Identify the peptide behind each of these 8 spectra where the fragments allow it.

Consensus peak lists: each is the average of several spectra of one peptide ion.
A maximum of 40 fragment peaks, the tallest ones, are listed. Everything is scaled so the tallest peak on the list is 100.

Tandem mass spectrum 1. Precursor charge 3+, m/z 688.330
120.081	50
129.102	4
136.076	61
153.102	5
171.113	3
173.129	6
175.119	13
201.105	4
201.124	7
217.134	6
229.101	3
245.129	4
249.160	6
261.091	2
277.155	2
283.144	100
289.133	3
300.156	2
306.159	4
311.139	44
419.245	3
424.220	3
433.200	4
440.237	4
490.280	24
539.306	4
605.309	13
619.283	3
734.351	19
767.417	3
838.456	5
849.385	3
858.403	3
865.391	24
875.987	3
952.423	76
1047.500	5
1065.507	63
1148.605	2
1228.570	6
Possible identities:
* MEQNLELLATAETWDNGK (prob. 90%)
Mods: none
Chemical formula: C88H139N23O32S
Residues the ladder does not order: M1-E2, Q3-L7, L8-A11, E12-T13, D15-K18
Annotation: {"129.102": "y1-H2O", "261.091": "b2", "433.200": "y4", "619.283": "y5", "849.385": "y7", "858.403": "b7"}

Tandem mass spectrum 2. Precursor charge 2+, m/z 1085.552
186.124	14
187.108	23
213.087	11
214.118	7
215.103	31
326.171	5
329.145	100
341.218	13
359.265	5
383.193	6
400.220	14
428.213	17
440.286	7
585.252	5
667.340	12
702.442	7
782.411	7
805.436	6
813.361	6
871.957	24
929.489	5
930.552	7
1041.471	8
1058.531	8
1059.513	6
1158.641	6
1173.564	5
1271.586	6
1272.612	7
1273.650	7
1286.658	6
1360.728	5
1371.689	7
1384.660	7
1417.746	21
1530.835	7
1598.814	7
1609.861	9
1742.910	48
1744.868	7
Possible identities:
* DVNVPDIGSDEVEVTEILVK (prob. 90%)
Mods: none
Chemical formula: C94H156N22O36
Residues the ladder does not order: D1-V2, P5-D6, S9-V12, E13-V14, T15-I17, L18-K20
Annotation: {"186.124": "internal VN-CO", "187.108": "a2", "213.087": "internal PD", "214.118": "internal VN", "215.103": "b2", "326.171": "internal PDI", "329.145": "b3", "359.265": "y3", "383.193": "internal PDIG", "400.220": "a4", "428.213": "b4", "585.252": "internal PDIGSD", "702.442": "y6", "871.957": "y16++", "930.552": "y8", "1360.728": "y12", "1417.746": "y13", "1530.835": "y14", "1742.910": "y16"}

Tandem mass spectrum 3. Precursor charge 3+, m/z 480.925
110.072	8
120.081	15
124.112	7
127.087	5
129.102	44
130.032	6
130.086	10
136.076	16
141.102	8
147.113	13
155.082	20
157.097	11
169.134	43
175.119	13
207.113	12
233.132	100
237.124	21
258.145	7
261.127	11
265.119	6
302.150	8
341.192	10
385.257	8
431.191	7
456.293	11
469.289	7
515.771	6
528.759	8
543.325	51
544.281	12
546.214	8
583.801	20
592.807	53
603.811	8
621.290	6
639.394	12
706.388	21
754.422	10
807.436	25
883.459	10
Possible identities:
* LTSFSVGLNHTHK (prob. 60%)
Annotation: {"110.072": "imm. H", "120.081": "imm. F", "129.102": "y1-H2O", "130.086": "y1-NH3", "147.113": "y1", "528.759": "b10++"}

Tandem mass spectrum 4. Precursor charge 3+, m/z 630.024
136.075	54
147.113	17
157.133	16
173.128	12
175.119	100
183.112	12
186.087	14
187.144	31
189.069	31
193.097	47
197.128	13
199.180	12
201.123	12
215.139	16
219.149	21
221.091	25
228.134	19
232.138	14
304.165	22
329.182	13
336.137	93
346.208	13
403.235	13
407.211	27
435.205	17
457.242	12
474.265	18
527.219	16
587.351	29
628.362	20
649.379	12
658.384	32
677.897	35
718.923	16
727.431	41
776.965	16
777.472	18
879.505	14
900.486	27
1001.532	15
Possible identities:
* MGFVVVVELTQRPTRR (prob. 90%)
Mods: none
Chemical formula: C83H142N26O22S
Residues the ladder does not order: M1-G2, V7-R15
Annotation: {"175.119": "y1", "189.069": "b2", "304.165": "internal GFV", "336.137": "b3", "346.208": "internal FVV", "403.235": "internal GFVV", "407.211": "a4", "435.205": "b4", "628.362": "y10++", "677.897": "y11++", "718.923": "y12-NH3++", "727.431": "y12++", "776.965": "y13++", "777.472": "y13++ iso1"}

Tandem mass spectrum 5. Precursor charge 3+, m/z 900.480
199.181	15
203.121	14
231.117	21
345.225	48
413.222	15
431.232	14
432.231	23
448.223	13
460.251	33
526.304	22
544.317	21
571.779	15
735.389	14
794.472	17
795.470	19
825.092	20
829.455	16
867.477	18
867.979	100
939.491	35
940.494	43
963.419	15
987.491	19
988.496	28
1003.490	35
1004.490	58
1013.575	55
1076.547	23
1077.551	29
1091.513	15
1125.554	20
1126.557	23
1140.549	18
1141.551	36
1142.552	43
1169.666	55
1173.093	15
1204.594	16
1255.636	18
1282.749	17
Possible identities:
* LLKDGDIVNIDVTVIKDGFHGDTSK (prob. 60%)
Annotation: {"199.181": "a2", "825.092": "y23+++", "963.419": "y9", "1091.513": "y10", "1173.093": "y22++", "1204.594": "y11"}

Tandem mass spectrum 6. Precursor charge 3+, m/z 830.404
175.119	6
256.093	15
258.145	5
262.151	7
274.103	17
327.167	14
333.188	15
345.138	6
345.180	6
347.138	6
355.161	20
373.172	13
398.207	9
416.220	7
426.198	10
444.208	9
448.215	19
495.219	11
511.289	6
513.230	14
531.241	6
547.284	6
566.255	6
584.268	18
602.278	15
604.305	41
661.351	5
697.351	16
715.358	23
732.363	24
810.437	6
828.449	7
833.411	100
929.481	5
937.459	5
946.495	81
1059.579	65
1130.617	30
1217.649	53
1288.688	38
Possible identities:
* M[Oxidation]AQVAVDHILGSENAFEGADLSAK (prob. 60%)
Annotation: {"258.145": "y5-H2O++", "347.138": "b3", "426.198": "b8-NH3++", "661.351": "y7", "732.363": "b14-H2O++", "937.459": "y9"}

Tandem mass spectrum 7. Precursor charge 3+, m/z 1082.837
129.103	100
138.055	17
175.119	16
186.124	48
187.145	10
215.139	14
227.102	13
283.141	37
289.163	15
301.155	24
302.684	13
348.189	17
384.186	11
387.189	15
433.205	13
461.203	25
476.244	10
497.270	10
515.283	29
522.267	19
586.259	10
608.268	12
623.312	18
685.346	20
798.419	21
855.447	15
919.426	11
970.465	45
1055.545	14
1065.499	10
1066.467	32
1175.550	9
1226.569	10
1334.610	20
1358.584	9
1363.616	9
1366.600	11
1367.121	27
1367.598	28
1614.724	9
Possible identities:
* LTDGKPEIDDDTGLVSYHDQQGNAM[Oxidation]QINR (prob. 90%)
Mods: oxidation on M25
Chemical formula: C134H212N40O52S
Residues the ladder does not order: L1-T2, D3-G4, P6-D19, G22-I27
Annotation: {"175.119": "y1", "187.145": "a2", "215.139": "b2", "289.163": "y2", "301.155": "internal DGK", "387.189": "b4", "476.244": "b9-H2O++", "497.270": "b5-H2O", "515.283": "b5", "798.419": "y7-CH4SO", "855.447": "y8-CH4SO", "919.426": "y8", "970.465": "b18-NH3++", "1175.550": "y10", "1334.610": "y24-CH4SO++", "1366.600": "y24++", "1367.121": "y24++ iso1"}

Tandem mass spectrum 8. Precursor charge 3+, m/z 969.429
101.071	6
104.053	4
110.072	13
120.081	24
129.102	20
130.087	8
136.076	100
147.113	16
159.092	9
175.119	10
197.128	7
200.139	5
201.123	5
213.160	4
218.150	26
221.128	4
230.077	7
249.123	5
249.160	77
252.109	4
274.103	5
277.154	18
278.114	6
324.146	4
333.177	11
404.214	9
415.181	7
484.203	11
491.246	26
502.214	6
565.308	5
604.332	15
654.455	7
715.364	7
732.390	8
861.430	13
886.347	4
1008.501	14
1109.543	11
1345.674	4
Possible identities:
* LYNDGEFWHFMNNETFEQLSADAK (prob. 90%)
Mods: none
Chemical formula: C131H180N32O42S
Residues the ladder does not order: L1-Y2, N3-E14
Annotation: {"101.071": "imm. Q", "104.053": "imm. M", "110.072": "imm. H", "120.081": "imm. F", "129.102": "y1-H2O", "130.087": "y1-NH3", "136.076": "imm. Y", "147.113": "y1", "159.092": "imm. W", "200.139": "y2-H2O", "201.123": "y2-NH3", "218.150": "y2", "221.128": "internal TF-CO", "230.077": "internal ND", "249.123": "internal TF", "249.160": "a2", "274.103": "internal SAD", "277.154": "b2", "278.114": "internal YN", "324.146": "internal WH", "333.177": "y3", "404.214": "y4", "491.246": "y5", "604.332": "y6", "715.364": "y7-NH3", "732.390": "y7", "861.430": "y8", "1008.501": "y9", "1109.543": "y10"}

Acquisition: The sample comes from Escherichia coli. Fragmented by HCD.